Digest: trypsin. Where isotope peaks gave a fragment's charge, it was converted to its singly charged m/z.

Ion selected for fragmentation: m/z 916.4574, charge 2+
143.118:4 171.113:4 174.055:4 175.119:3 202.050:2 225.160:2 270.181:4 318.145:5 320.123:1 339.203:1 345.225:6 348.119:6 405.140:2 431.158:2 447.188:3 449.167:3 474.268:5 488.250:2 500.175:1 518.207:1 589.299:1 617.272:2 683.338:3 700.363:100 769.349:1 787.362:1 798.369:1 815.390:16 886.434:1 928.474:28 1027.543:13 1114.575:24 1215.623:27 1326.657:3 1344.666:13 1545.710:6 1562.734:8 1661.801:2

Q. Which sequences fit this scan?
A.
- GLVW(+31.99)ETSVLDPEEGIR (probable, 90%)

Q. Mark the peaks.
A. 143.118 -> a2 | 171.113 -> b2 | 175.119 -> y1 | 270.181 -> b3 | 318.145 -> internal-VW(+31.99) | 320.123 -> internal-W(+31.99)E-28 | 345.225 -> y3 | 348.119 -> internal-W(+31.99)E | 431.158 -> internal-W(+31.99)ET-18 | 447.188 -> internal-VW(+31.99)E | 449.167 -> internal-W(+31.99)ET | 474.268 -> y4 | 488.250 -> b4 | 683.338 -> y6-17 | 700.363 -> y6 | 787.362 -> b7-18 | 798.369 -> y7-17 | 815.390 -> y7 | 886.434 -> b8-18 | 928.474 -> y8 | 1027.543 -> y9 | 1114.575 -> y10 | 1215.623 -> y11 | 1326.657 -> y12-18 | 1344.666 -> y12 | 1545.710 -> y13-17 | 1562.734 -> y13 | 1661.801 -> y14

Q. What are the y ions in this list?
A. y1, y3, y4, y6, y7, y8, y9, y10, y11, y12, y13 and y14.